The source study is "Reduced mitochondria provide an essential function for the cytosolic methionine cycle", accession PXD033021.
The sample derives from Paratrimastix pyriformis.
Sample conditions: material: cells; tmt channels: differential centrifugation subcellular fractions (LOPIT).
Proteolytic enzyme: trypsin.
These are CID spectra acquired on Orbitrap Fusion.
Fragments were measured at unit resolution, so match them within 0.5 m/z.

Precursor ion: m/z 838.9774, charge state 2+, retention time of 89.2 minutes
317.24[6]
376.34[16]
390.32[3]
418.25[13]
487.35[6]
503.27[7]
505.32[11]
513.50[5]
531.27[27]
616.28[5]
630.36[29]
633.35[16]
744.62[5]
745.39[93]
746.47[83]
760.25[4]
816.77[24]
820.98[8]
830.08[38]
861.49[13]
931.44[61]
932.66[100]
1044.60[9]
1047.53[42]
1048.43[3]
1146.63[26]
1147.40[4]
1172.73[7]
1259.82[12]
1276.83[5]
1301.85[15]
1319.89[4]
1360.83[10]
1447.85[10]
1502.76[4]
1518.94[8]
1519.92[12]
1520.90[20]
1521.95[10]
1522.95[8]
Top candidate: [TMT6plex]-STLVDADIQEK[TMT6plex] (near certain)
Explained intensity: 73%
Cleavages seen: 10 of 10
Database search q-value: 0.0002
Organism: Paratrimastix pyriformis
Fragment ions: [(932.66, "y6"), (745.39, "b5"), (931.44, "b7"), (1047.53, "y7"), (830.08, "precursor-H2O++"), (630.36, "b4"), (531.27, "b3"), (1146.63, "y8"), (376.34, "y1"), (633.35, "y3"), (1301.85, "b10"), (418.25, "b2"), (861.49, "y5"), (1259.82, "y9"), (505.32, "y2"), (1360.83, "y10"), (1044.60, "b8"), (1172.73, "b9"), (503.27, "a3"), (487.35, "y2-H2O"), (317.24, "b1"), (513.50, "b3-H2O"), (616.28, "y3-NH3"), (390.32, "a2"), (1048.43, "y7 13C")]